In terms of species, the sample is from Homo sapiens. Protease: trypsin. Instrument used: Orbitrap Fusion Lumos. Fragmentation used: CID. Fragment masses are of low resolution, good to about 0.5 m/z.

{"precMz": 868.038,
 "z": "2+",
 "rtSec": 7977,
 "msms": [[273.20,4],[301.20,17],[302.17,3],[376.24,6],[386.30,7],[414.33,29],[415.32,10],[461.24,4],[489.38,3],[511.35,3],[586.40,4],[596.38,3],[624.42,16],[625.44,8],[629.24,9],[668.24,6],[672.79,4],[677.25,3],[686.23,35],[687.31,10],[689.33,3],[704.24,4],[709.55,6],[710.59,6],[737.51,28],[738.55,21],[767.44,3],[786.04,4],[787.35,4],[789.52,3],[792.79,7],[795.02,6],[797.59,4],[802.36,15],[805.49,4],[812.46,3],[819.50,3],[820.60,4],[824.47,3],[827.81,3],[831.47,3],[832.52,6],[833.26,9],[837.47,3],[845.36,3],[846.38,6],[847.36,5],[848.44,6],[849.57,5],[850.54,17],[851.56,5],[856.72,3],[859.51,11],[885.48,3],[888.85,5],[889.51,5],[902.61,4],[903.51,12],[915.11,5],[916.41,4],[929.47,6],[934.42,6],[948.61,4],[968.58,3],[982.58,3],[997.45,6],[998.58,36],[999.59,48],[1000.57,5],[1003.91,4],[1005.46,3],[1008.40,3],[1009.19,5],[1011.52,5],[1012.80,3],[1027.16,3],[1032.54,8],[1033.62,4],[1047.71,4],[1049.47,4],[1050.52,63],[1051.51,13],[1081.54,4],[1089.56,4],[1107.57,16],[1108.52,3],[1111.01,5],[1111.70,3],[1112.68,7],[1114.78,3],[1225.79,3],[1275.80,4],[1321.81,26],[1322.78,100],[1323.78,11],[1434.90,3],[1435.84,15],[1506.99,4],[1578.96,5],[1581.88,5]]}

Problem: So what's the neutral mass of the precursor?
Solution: Neutral mass: 1734.061 Da; formula: (m/z − 1.00728) × 2.

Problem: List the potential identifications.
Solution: [TMT6plex]-ALPLIPIVVEQTGR
P(correct): 90%
Other possibilities: [TMT6plex]-ALPLIIPVVEQTGR 5%

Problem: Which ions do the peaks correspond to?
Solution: 273.20 a1; 301.20 b1; 386.30 a2; 414.33 b2; 415.32 b2 isotope; 461.24 y4; 511.35 b3; 596.38 a4; 624.42 b4; 625.44 b4 isotope; 689.33 y6; 709.55 a5; 737.51 b5; 998.58 y9; 1111.70 y10; 1321.81 y12; 1434.90 y13

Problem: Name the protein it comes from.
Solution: ATP-dependent Clp protease proteolytic subunit, mitochondrial (CLPP, Q16740), residues 55 to 68.

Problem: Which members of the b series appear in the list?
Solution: b1, b2, b3, b4 and b5.